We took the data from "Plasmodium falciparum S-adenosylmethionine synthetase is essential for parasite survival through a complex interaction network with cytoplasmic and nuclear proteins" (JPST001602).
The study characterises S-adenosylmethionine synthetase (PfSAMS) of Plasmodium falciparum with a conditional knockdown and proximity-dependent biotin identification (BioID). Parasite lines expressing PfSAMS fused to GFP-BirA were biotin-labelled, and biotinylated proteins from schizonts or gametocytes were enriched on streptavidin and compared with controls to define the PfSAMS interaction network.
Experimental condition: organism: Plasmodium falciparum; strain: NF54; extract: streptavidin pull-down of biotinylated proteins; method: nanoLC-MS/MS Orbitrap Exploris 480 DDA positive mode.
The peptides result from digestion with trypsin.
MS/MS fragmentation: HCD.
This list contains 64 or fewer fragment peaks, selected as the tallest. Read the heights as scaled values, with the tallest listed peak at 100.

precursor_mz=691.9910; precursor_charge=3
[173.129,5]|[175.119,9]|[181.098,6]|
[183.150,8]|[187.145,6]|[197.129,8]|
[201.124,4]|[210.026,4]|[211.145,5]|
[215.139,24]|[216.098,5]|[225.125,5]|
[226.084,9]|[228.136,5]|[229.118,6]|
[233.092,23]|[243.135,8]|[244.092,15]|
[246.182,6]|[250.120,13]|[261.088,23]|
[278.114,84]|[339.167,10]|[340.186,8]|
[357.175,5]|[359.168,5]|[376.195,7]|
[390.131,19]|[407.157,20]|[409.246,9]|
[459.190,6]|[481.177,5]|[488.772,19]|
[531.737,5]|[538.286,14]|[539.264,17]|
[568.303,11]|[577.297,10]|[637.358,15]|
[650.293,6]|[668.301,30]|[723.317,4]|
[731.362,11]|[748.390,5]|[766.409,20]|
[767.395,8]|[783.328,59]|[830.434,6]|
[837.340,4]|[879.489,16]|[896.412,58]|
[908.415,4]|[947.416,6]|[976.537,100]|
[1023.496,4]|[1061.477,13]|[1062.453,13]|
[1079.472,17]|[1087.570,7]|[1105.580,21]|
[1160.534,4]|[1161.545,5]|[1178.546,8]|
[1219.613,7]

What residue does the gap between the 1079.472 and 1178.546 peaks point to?
The gap equals 99.074 and corresponds to valine (V), which has a residue mass of 99.068.

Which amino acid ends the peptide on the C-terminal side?
R, arginine.

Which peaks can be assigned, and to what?
175.119 y(1), 376.195 y(3), 539.264 y(4), 668.301 y(5), 783.328 y(6), 896.412 y(7), 243.135 b(2), 357.175 b(3), 1079.472 b(9), 1178.546 b(10), 359.168 y(3)-NH3, 650.293 y(5)-H2O, 225.125 b(2)-H2O, 339.167 b(3)-H2O, 947.416 b(8)-H2O, 1061.477 b(9)-H2O, 1062.453 b(9)-NH3, 1160.534 b(10)-H2O, 215.139 a(2), 407.157 internal EYN, 481.177 internal HDNN, 1161.545 b(10)-H2O isotope

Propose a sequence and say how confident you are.
* ELNLEHDNNVLDEYNSR (0.99)